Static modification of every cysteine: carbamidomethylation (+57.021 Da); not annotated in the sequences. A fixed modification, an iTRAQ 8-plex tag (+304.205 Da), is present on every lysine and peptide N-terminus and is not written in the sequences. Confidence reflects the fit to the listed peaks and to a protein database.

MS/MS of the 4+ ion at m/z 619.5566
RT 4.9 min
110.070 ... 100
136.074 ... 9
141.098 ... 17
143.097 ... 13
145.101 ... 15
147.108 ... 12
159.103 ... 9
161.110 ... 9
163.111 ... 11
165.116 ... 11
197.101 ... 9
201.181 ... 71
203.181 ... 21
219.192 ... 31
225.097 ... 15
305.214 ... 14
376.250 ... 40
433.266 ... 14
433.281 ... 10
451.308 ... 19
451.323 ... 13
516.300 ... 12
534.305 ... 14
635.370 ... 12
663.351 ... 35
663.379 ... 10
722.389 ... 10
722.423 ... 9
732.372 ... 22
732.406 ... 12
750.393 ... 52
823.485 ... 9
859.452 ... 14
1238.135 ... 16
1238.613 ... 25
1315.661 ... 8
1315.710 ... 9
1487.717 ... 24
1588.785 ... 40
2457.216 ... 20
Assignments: 110.070 (immonium H), 197.101 (internal SH-CO), 225.097 (internal SH), 376.250 (b1), 433.266 (b2), 451.323 (y1), 516.300 (b3-H2O), 534.305 (b3), 663.351 (b4), 722.389 (a5), 732.372 (b5-H2O), 750.393 (b5), 823.485 (y4), 1315.661 (y8), 1487.717 (y10), 1588.785 (y11)
Ranked matches: {"AGTESHTGDTEFDRTDK": "99%"}
Mods: only the fixed ones
Calculated mass: 2474.2135 Da
Explained intensity: 51%
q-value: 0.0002
Precursor neutral mass: 2474.197 Da
Residues the ladder does not order: G8-D9, T10-D13, R14-D16

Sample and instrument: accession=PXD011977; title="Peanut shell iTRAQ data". Sample species: Arachis hypogaea. Proteins were digested with trypsin. Recorded on TripleTOF 5600.